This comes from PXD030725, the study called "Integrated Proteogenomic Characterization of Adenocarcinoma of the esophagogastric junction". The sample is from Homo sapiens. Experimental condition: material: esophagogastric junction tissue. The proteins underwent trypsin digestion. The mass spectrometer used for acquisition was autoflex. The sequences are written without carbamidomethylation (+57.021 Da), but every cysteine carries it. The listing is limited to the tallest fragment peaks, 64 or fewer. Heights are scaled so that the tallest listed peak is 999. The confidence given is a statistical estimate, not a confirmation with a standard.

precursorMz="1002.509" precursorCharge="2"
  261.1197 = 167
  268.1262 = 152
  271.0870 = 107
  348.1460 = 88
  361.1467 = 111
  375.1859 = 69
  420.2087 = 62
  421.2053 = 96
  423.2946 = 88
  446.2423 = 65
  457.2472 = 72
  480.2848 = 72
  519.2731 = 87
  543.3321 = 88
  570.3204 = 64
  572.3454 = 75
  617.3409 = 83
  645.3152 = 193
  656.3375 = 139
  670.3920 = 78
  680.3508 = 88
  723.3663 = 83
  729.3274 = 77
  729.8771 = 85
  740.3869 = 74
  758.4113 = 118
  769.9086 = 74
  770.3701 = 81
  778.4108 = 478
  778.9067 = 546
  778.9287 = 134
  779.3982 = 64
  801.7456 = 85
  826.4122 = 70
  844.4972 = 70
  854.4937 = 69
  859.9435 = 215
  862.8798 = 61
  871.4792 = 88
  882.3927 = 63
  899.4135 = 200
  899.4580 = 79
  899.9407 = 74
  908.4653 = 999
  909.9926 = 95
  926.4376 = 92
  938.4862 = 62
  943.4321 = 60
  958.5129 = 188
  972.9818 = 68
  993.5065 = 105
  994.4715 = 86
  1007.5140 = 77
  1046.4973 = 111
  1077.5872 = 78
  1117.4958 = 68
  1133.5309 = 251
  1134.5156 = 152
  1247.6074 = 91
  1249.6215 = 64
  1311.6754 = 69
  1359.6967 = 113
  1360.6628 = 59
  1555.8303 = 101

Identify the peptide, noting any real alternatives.
1. TSPYPVILSFENHVDSAK - 99%

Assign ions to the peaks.
b3-H2O 268.13, y4 420.21, int PVIL 423.29, int PYPV 457.25, y5 519.27, b6 645.32, y6 656.34, y12^2+ 680.35, y13^2+ 729.88, b7-H2O 740.39, b7 758.41, y14-NH3^2+ 769.91, y7 770.37, y14^2+ 778.41, y14^2+ M+1 778.91, y15^2+ 859.94, b8 871.48, y8-NH3 882.39, y8 899.41, y16-H2O^2+ 899.46, y16-NH3^2+ 899.94, y16^2+ 908.47, b9 958.51, precursor-H2O^2+ 993.51, y9 1046.50, y10 1133.53, y12 1359.70, y14 1555.83